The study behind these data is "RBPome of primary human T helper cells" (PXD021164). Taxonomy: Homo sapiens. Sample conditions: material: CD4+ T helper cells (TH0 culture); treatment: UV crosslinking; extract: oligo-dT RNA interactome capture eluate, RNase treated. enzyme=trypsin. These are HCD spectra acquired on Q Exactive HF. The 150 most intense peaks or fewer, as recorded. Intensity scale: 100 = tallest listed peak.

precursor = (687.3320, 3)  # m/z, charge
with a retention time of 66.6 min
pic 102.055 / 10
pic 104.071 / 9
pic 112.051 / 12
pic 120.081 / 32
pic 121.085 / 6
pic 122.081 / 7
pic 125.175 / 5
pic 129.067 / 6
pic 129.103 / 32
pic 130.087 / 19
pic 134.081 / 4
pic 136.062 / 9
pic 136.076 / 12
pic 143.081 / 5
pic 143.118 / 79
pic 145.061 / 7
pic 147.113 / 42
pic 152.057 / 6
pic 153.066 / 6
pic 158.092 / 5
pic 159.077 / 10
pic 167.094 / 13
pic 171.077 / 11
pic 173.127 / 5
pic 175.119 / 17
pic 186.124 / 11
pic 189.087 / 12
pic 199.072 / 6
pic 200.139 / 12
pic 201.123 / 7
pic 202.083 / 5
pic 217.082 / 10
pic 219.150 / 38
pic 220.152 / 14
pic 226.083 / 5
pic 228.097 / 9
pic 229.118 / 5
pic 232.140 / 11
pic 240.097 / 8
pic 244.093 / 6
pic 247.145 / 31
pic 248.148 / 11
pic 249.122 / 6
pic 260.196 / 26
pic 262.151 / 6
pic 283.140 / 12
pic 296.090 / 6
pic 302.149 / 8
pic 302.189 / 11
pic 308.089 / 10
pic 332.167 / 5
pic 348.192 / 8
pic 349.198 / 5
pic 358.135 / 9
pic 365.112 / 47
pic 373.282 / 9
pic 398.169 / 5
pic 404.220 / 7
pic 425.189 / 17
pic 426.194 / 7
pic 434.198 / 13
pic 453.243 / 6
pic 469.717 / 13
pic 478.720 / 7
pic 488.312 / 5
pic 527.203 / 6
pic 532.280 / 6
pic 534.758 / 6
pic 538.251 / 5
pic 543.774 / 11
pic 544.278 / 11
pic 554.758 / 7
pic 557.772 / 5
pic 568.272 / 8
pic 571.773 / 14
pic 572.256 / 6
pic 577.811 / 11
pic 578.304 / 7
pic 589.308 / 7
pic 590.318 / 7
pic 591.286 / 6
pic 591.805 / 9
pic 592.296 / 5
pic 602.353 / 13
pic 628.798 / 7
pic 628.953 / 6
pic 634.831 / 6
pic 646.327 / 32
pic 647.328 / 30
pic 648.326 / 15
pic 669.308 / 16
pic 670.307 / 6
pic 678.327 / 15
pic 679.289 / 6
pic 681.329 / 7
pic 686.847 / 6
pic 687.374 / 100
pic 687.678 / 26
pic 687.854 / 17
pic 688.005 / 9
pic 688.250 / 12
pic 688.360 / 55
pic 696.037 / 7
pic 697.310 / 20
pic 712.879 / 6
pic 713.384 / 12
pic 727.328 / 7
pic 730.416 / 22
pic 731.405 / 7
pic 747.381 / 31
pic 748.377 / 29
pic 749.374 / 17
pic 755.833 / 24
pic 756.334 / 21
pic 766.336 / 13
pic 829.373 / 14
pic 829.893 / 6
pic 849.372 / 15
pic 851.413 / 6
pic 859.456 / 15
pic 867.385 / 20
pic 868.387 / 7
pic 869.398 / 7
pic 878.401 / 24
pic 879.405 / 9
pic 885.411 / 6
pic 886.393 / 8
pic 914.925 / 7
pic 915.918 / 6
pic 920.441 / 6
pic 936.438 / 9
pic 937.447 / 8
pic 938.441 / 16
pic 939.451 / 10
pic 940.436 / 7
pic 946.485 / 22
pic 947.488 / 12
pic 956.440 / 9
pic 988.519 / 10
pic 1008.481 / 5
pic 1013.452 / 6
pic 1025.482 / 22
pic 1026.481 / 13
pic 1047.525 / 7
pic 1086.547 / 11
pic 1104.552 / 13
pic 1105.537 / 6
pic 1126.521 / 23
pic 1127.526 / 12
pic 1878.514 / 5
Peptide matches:
* (cam)-LPGQDESTAGTSEQNDILK (tentative, 50%)
* LPGQD(cam)ESTAGTSEQNDILK (doubtful, 15%)
These differ only in where the modification sits.
Neutral mass: 2058.974 Da
Identified fragments for the leading candidate: immonium E 102.055, y(1)-18 129.103, y(1)-17 130.087, a(1) 143.118, y(1) 147.113, y(2) 260.196, internal PGQ 283.140, internal QND 358.135, y(3) 373.282, internal PGQD 398.169, b(4) 453.243, y(4) 488.312, y(10)-18^2 543.774, y(10)-18^2 isotope 544.278, b(5) 568.272, y(5) 602.353, parent-18^3 681.329, b(6) 697.310, y(6)-17 713.384, y(6) 730.416, b(7)-18 766.336, y(7) 859.456, b(8)-18 867.385, b(8)-18 isotope 868.387, b(8)-18 2nd isotope 869.398, b(8) 885.411, y(18)-18^2 936.438, b(9)-18 938.441, b(9)-18 isotope 939.451, y(8) 946.485, y(8) isotope 947.488, b(9) 956.440, b(10) 1013.452, y(9) 1047.525, y(10)-18 1086.547, y(10) 1104.552